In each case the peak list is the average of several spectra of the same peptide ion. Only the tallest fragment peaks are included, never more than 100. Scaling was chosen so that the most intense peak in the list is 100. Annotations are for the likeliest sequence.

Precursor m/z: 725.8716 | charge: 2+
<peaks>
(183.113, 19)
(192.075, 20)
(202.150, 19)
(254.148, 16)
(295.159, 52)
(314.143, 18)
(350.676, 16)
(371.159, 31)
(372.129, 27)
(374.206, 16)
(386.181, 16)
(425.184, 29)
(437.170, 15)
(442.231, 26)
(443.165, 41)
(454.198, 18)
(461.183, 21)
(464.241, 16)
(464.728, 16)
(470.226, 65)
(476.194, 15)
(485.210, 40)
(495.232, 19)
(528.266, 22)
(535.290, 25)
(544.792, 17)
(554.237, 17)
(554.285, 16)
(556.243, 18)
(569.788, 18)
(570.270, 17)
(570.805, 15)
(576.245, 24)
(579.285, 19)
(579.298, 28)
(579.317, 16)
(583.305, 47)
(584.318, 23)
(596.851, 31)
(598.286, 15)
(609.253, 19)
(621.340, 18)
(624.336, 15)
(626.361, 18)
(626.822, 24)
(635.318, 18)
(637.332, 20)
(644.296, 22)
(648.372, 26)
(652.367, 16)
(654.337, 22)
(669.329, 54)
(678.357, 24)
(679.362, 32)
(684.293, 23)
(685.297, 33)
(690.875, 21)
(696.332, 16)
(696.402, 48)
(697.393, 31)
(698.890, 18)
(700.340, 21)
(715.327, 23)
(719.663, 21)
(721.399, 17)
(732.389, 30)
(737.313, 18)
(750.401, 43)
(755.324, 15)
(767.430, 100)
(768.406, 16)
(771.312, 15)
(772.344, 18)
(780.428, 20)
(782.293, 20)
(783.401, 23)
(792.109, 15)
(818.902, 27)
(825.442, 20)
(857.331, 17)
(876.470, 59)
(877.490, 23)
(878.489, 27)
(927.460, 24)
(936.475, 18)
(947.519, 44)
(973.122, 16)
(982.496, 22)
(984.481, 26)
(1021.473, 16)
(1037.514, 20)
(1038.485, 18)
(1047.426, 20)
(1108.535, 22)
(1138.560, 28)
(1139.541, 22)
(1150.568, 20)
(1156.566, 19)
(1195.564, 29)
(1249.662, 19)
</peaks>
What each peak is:
- b8+, 767.430
- b5+, 470.226
- y2+, 295.159
- b7+, 696.402
- b6+, 583.305
- b8-NH3+, 750.401
- b7-NH3+, 679.362
- b7+ 13C, 697.393
- b4+, 371.159
- b12-H2O+, 1138.560
- a5+, 442.231
- b10+, 984.481
- b9+, 927.460
- b6+ 13C, 584.318
- y6+, 684.293
- b12-NH3+, 1139.541
- b11-H2O+, 1037.514
- b12+, 1156.566
- y7-H2O+, 737.313
- b11-NH3+, 1038.485
- b3+, 314.143
- y7+, 755.324
Best hit: NQAGVLLAC[+57.0215]GATLY
How sure: 0.99
Alternative assignments: none in contention
PTMs: carbamidomethylation on C9
Molecular formula: C63H103N17O20S
Residues whose order the peaks leave open: N1-A3, A11-T12, L13-Y14

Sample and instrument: The sample is from Zea mays. Which fragmentation method? CID.